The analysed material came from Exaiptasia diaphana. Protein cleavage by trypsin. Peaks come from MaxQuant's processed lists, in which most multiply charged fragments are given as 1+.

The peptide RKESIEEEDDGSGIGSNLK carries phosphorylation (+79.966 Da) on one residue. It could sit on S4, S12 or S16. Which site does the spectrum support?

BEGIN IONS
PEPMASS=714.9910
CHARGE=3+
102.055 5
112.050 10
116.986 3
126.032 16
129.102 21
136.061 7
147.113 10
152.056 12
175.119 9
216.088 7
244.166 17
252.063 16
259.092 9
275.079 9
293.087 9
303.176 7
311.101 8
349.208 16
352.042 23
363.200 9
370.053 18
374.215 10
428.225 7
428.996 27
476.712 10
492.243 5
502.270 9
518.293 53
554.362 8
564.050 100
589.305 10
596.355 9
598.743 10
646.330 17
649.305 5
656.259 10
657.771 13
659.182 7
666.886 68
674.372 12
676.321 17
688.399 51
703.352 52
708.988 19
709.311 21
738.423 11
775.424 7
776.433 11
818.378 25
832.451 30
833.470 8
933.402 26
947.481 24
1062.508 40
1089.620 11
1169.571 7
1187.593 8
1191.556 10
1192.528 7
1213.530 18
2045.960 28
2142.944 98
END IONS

The peptide is RKES[+79.9663]IEEEDDGSGIGSNLK; the site is S4. Localization to S4 is in line with y9 at 832.451, y10 at 947.481 and y11 at 1062.508; localization to S12 is not. There is a fit between y5 at 518.293, y7 at 688.399 and y11 at 1062.508 and S4, and none between y5 at 518.293, y7 at 688.399 and y11 at 1062.508 and S16.

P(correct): 99%
Annotation:
147.113	y1
518.293	y5
688.399	y7
775.424	y8
832.451	y9
947.481	y10
1062.508	y11
1191.556	y12
476.712	b7++
598.743	b9++
656.259	b10++
129.102	y1-H2O
596.355	b5-H3PO4
676.321	b5-H2O
363.200	b6-H3PO4++
492.243	b8-H3PO4++
1213.530	b10-H3PO4
708.988	prec-H2O+++
709.311	prec-NH3+++
2142.944	prec
102.055	imm E